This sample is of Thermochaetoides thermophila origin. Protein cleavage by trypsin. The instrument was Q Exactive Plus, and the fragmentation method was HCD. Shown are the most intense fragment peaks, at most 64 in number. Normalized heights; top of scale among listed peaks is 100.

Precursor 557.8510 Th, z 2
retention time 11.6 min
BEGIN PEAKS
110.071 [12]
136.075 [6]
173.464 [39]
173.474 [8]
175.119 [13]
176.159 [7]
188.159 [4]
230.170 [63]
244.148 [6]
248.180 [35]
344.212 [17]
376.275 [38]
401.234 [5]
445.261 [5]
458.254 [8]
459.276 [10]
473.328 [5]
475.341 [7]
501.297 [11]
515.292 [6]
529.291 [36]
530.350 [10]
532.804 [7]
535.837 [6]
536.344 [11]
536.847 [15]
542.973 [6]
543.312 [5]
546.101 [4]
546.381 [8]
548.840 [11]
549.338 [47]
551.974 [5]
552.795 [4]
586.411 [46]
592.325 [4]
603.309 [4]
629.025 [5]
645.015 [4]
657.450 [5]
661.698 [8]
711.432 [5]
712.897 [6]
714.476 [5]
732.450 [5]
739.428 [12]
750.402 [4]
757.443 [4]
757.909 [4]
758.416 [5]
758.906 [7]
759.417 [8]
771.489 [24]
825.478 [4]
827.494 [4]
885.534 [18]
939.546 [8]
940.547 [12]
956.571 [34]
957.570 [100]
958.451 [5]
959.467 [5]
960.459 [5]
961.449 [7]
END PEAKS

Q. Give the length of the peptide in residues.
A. Residue count: 7.

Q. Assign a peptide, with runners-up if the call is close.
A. {"[TMT6plex]-NGGAPLK[TMT6plex]": 0.99}

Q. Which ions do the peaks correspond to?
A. {"230.170": "tag ion", "549.338": "parent-NH3++", "586.411": "y3", "376.275": "y1", "529.291": "b4", "771.489": "y6", "344.212": "b1", "739.428": "b6", "501.297": "a4", "458.254": "b3", "401.234": "b2", "711.432": "a6", "714.476": "y5", "657.450": "y4"}

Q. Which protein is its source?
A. Reticulon-like protein (CTHT_0038600, G0S8M4, Chaetomium thermophilum), residues 309 to 315.

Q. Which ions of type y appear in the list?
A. y1, y3, y4, y5 and y6.

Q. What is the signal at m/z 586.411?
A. The m/z 586.411 peak is y3, meaning the last 3 residues (PLK), charge 1+.